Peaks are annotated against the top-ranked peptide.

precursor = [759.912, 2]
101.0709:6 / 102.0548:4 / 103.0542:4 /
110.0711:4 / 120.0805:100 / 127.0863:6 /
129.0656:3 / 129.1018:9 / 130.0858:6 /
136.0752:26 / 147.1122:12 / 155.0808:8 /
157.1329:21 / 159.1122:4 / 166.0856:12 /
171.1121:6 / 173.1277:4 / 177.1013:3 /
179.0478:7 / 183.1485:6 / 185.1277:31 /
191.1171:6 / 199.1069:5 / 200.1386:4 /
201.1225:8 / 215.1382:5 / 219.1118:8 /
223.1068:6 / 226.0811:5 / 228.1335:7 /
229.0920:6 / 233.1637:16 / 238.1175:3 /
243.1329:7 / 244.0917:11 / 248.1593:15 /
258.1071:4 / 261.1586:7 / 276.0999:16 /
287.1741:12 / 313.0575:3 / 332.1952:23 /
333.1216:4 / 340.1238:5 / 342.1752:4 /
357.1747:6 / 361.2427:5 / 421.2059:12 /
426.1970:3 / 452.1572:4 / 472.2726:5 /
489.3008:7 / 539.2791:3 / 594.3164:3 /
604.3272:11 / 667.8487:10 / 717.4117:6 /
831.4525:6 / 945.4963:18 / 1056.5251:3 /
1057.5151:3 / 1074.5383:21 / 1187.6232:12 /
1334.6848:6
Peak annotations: 101.0709 is imm(Q) | 102.0548 is imm(E) | 120.0805 is imm(F) | 129.1018 is y1-H2O | 130.0858 is y1-NH3 | 147.1122 is y1 | 157.1329 is a2 | 185.1277 is b2 | 191.1171 is AF-CO internal | 200.1386 is NL-CO internal | 215.1382 is LT internal | 219.1118 is AF internal | 226.0811 is EN-H2O internal | 228.1335 is NL internal | 229.0920 is NN internal | 233.1637 is FL-CO internal | 243.1329 is LE internal | 244.0917 is EN internal | 248.1593 is y2 | 261.1586 is FL internal | 332.1952 is b3 | 342.1752 is NNL internal | 357.1747 is LEN internal | 361.2427 is y3 | 472.2726 is y4-NH3 | 489.3008 is y4 | 594.3164 is y10^2+ | 604.3272 is y5 | 667.8487 is y11^2+ | 717.4117 is y6 | 831.4525 is y7 | 945.4963 is y8 | 1056.5251 is y9-H2O | 1057.5151 is y9-NH3 | 1074.5383 is y9 | 1187.6232 is y10 | 1334.6848 is y11
Best hit: IAFLENNLDQLTK (confidence 0.99)
Formula: C68H111N17O22 | Calculated monoisotopic mass: 1517.8090 Da | Matched intensity: 71% | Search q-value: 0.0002 | Protein: Kinesin-like protein (Bma-unc-116, A0A0H5S9P3) | Species: Brugia malayi | Order not shown by the fragments: I1-A2

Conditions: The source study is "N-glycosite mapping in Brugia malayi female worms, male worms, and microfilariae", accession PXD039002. The sample was sourced from Brugia malayi. Sample conditions: material: microfilariae; time: microfilariae; treatment: PNGase F deglycosylation in 18O water; extract: total tryptic peptides (no enrichment). The proteins underwent trypsin digestion. Recorded with HCD fragmentation (instrument: Q Exactive).